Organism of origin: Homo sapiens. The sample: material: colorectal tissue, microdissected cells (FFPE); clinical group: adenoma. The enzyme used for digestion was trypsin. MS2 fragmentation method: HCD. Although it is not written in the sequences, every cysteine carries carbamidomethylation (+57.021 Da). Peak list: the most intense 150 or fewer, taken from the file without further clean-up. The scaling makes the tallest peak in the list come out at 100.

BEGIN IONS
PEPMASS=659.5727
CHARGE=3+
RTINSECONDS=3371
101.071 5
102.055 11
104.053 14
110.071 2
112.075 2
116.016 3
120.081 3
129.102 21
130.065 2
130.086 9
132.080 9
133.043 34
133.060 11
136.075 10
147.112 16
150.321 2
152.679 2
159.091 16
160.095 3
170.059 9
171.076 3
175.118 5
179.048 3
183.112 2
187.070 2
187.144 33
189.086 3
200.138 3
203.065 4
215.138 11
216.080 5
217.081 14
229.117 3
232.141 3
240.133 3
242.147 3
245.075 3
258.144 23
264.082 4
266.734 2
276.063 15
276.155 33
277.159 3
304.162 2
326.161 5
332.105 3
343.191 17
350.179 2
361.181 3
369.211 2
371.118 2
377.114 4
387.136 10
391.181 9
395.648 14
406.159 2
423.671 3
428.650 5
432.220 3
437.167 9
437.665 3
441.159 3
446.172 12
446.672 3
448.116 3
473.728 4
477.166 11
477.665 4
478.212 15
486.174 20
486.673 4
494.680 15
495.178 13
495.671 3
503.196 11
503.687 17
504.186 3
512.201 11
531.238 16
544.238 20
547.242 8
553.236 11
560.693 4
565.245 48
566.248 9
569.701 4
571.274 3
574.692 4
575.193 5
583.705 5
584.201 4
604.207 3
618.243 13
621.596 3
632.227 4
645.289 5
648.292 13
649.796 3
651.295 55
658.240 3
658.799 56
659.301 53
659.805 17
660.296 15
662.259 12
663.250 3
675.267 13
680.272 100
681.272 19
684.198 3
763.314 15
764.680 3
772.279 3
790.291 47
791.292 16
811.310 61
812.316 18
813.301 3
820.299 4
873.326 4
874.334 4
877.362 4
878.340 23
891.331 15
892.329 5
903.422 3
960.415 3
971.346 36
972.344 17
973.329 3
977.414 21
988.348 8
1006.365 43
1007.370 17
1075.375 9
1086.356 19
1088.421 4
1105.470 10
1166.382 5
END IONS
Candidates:
1. WRCDGDTDCMDSSDEK, near certain, 99%
Elemental formula: C75H113N23O34S3
Calculated monoisotopic mass: 1975.6982 Da
Protein's organism: Homo sapiens
Measured neutral mass: 1975.696 Da
Stretches of unproven order: W1-R2, C3-D4
Labelled peaks:
102.06	immonium E
104.05	immonium M
129.10	y1-H2O
130.07	y2-NH3^2+
130.09	y1-NH3
133.04	immonium C(cam)
147.11	y1
159.09	immonium W
160.10	immonium W 13C
189.09	internal DT-CO
203.07	internal DS
217.08	internal DT
245.08	internal DE
258.14	y2-H2O
276.06	internal CD
276.16	y2
277.16	y2 13C
326.16	b2-NH3
332.11	internal DTD
343.19	b2
377.11	internal TDC
387.14	b6-NH3^2+
391.18	y3
395.65	b6^2+
406.16	y7^2+
437.17	b7-H2O^2+
437.67	b7-H2O^2+ 13C
446.17	b7^2+
446.67	b7^2+ 13C
477.17	y8-H2O^2+
477.67	y8-H2O^2+ 13C
478.21	y4
486.17	y8^2+
486.67	y8^2+ 13C
494.68	b8-H2O^2+
495.18	b8-H2O^2+ 13C
503.69	b8^2+
504.19	b8^2+ 13C
565.25	y5
566.25	y5 13C
574.69	b9-H2O^2+
575.19	b9-NH3^2+
583.71	b9^2+
584.20	b9^2+ 13C
618.24	b4
662.26	y6-H2O
663.25	y6-NH3
675.27	b5
680.27	y6
681.27	y6 13C
772.28	b6-H2O
790.29	b6
791.29	b6 13C
811.31	y7
812.32	y7 13C
873.33	b7-H2O
874.33	b7-H2O 13C
891.33	b7
892.33	b7 13C
971.35	y8
972.34	y8 13C
988.35	b8-H2O
1006.37	b8
1007.37	b8 13C
1086.36	y9
1166.38	b9